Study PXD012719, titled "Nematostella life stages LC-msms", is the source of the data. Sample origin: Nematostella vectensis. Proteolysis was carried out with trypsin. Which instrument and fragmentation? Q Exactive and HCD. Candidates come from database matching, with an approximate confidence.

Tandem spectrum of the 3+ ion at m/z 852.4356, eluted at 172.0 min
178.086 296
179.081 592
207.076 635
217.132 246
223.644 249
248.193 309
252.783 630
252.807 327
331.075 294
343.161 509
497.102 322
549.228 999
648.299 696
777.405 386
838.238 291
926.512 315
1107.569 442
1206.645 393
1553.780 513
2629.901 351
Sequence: [Carbamyl]-YVDQVIIGAPYSVSQELIDQFK, probability 40%
Precursor neutral mass: 2554.285 Da
Peak labels:
mz,ion
179.08,a1
207.08,b1
343.16,internal VDQ
549.23,b4
648.30,b5
777.41,y13(2+)
1107.57,y9
1206.65,y10
1553.78,y13